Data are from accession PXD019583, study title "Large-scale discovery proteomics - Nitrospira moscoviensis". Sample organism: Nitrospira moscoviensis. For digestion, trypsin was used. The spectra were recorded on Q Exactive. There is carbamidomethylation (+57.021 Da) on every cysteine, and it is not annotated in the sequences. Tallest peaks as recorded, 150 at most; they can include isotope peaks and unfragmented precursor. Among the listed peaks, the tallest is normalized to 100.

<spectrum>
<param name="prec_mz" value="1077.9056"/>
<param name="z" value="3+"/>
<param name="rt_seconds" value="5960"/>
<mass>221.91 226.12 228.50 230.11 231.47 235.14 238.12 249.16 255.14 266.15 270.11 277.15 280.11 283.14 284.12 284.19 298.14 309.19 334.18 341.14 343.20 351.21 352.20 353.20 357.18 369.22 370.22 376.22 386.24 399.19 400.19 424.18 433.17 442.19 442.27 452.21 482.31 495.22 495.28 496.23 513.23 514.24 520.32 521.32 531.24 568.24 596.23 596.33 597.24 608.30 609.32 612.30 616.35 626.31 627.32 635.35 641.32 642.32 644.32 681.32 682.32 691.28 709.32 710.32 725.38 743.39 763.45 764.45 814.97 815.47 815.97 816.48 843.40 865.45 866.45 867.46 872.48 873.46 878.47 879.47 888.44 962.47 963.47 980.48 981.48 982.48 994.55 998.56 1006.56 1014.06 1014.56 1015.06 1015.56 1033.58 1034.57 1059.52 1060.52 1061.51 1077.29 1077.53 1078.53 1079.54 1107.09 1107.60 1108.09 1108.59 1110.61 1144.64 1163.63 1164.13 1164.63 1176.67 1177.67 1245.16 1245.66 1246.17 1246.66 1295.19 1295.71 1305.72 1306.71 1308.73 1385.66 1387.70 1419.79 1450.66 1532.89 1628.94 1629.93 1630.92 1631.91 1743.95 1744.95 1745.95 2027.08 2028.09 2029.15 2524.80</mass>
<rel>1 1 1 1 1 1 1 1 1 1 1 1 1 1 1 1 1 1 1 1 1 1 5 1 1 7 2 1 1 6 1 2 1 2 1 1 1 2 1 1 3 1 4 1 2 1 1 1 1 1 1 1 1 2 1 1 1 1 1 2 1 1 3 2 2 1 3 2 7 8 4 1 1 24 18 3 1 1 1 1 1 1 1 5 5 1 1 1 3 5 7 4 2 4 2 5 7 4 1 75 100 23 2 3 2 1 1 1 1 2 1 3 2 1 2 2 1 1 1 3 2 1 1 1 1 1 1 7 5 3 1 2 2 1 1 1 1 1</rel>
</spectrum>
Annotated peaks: 520.32 y4, 635.35 y5, 763.45 y6, 878.47 y7, 1006.56 y8, 1176.67 y10, 1305.72 y11, 1628.94 y14, 814.97 y14^2, 1743.95 y15, 872.48 y15^2, 2027.08 y18, 1014.06 y18^2, 1107.09 y20^2, 1163.63 y21^2, 1245.16 y22^2, 531.24 b6, 644.32 b7, 743.39 b8, 284.12 b3-H2O, 341.14 b4-H2O, 442.19 b5-H2O, 513.23 b6-H2O, 626.31 b7-H2O, 725.38 b8-H2O, 888.44 b9-H2O, 230.11 internal TAG, 284.19 internal ALV, 334.18 internal YIG, 343.20 internal GTAL, 376.22 internal LVY, 399.19 internal PSVD, 609.32 internal PSVDPL, 400.19 internal PSVD M+1, 521.32 y4 M+1, 627.32 b7-H2O M+1, 815.47 y14^2 M+1, 815.97 y14^2 M+2, 879.47 y7 M+1, 1014.56 y18^2 M+1, 1015.06 y18^2 M+2, 1015.56 y18^2 M+3, 1107.60 y20^2 M+1, 1108.09 y20^2 M+2, 1108.59 y20^2 M+3, 1164.13 y21^2 M+1, 1164.63 y21^2 M+2, 1177.67 y10 M+1, 1245.66 y22^2 M+1, 1246.17 y22^2 M+2, 1246.66 y22^2 M+3, 1306.71 y11 M+1, 1629.93 y14 M+1, 1630.92 y14 M+2, 1744.95 y15 M+1, 1745.95 y15 M+2, 2028.09 y18 M+1
Top hit: ETAGTALVYIGEPSVDPLIEGLKDKDFVVR (0.99)
Theoretical neutral mass: 3230.7075 Da; Share of listed intensity explained: 27%; Bond coverage: 15 of 29; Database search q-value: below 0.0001; Protein: HEAT repeat domain-containing protein (NITMOv2_4500, A0A0K2GJ22); Species: Nitrospira moscoviensis; Stretches of unproven order: E1-A6, G11-E12, P13-V15, P17-I19, G21-L22, F27-R30